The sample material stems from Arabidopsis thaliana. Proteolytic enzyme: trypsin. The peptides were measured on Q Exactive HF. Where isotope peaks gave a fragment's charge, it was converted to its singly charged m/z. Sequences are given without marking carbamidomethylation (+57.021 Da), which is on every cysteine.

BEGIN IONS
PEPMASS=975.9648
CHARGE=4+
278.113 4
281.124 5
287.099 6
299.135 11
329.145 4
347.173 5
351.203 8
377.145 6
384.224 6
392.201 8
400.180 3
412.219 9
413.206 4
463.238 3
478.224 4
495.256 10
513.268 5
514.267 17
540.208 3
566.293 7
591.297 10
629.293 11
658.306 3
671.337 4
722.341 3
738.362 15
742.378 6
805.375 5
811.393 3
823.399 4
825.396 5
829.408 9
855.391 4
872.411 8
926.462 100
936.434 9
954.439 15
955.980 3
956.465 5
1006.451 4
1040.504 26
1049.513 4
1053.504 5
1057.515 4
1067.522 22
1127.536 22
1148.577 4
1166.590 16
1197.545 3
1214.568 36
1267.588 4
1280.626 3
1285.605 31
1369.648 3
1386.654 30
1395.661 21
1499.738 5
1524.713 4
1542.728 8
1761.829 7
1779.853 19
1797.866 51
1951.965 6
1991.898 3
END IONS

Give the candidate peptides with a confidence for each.
LMFAQFSELVNDFYNNGLPSNLTASSNPSLDYGFK
Confidence: almost certain, 99%

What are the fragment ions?
| m/z | ion |
|---|---|
| 926.462 | y8 |
| 1797.866 | y17 |
| 1214.568 | y11 |
| 1285.605 | y12 |
| 1386.654 | y13 |
| 1040.504 | y9 |
| 1067.522 | b9 |
| 1127.536 | y10 |
| 1395.661 | b12 |
| 1779.853 | y17-H2O |
| 514.267 | y4 |
| 1166.590 | b10 |
| 954.439 | b8 |
| 738.362 | b6 |
| 629.293 | y5 |
| 299.135 | int PSN |
| 591.297 | b5 |
| 936.434 | b8-H2O |
| 412.219 | int LPSN |
| 829.408 | y7 |
| 1542.728 | b13 |
| 392.201 | b3 |
| 351.203 | y3 |
| 742.378 | y6 |
| 377.145 | int NDF |
| 825.396 | b7 |
| 281.124 | int PSN-H2O |
| 347.173 | int FAQ |
| 513.268 | int PSNLT |
| 1499.738 | y14 |
| 1049.513 | b9-H2O |
| 1267.588 | y12-H2O |
| 1148.577 | b10-H2O |
| 329.145 | int VND |
| 1524.713 | b13-H2O |
| 278.113 | int YN |
| 413.206 | int PSLD |
| 463.238 | b4 |
| 540.208 | int NDFY |
| 1280.626 | b11 |
| 1197.545 | y11-NH3 |
| 811.393 | y7-H2O |
| 955.980 | y18++ |

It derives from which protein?
Phenylalanine ammonia-lyase 2 (PAL2, P45724), residues 423 to 457; number of other genes with the same peptide: 2.

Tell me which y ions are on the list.
y3, y4, y5, y6, y7, y8, y9, y10, y11, y12, y13, y14, y17 and y18.